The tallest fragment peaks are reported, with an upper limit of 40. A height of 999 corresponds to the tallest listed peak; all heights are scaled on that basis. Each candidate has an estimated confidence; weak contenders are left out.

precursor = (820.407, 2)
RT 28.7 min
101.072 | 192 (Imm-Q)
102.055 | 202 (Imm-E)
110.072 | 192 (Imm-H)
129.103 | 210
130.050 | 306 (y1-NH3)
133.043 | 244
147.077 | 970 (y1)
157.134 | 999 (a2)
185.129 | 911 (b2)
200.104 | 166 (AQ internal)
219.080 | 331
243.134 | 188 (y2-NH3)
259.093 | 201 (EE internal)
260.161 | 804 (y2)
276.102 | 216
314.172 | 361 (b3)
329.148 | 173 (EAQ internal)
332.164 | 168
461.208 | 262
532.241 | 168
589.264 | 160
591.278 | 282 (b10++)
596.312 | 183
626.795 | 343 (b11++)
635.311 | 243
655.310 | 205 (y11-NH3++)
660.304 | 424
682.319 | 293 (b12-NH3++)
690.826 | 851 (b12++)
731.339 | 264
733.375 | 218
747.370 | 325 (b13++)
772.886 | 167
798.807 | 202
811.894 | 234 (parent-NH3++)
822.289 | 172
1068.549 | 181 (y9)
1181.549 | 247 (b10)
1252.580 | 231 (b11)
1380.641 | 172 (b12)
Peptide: ALEEETKNHEAQIQ
Confidence in the match: 99%
Lower-ranked matches: none close
Chemical formula: C68H110N20O27 | Calculated monoisotopic mass: 1638.7849 Da | Intensity explained: 71% | Bonds covered: 7 of 13 | From protein: Myosin-10 (MYH10, P35580) | Taxon: Homo sapiens | Measured neutral mass: 1638.799 Da | Cleavage: one end was not made by the enzyme | Residues the ladder does not order: A1-L2, T6-E10

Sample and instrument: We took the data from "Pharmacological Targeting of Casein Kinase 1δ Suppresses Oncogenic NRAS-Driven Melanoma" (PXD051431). This one is from Homo sapiens. Sample conditions: strain: SK-MEL-103; material: cells; treatment: bait: FLAG-S-NRAS Q61R; extract: tandem affinity purification (anti-FLAG then S-protein). Proteolysis was carried out with trypsin. The peptide ions were fragmented by HCD; the mass spectrometer was Q Exactive.